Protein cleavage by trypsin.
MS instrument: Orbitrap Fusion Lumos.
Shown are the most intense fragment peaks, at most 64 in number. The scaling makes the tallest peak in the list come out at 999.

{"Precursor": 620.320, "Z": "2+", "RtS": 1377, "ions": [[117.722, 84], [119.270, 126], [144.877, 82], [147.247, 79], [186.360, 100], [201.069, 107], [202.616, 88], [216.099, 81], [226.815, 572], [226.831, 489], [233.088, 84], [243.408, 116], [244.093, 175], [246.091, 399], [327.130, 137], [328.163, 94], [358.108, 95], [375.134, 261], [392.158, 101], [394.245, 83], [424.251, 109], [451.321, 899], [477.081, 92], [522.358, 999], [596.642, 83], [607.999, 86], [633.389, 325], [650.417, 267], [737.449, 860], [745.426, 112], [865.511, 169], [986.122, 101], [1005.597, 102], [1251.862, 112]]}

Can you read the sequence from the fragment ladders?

The precursor is at m/z 620.320, its charge is 2+, and its neutral mass is 1238.625 Da.

y-ion ladder, read starting at the C-terminus, from H2O plus a proton (19.018):
y1 451.321: +432.303 = K(+304.21)
y2 522.358: +71.037 = A
y3 650.417: +128.059 = Q
y4 737.449: +87.032 = S
y5 865.511: +128.062 = Q
From the last y ion up to MH+: 374.12 = a gap (residues unknown)

Reading, N- to C-terminus: (374.12 Da)QSQAK[+304.2071] (unresolved stretches are given as masses).

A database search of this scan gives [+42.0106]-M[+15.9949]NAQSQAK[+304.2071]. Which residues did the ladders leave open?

374.12: [+42.0106]-M[+15.9949]NA, 374.126 by calculation
Calculated mass 1238.625 Da; observed 1238.625 Da.

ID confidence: secure, 99%
Explained peaks: y1 451.321 | y2 522.358 | y3 650.417 | y4 737.449 | y5 865.511 | b3 375.134 | y3-NH3 633.389 | y5-H2O++ 424.251 | b3-NH3 358.108 | QS internal 216.099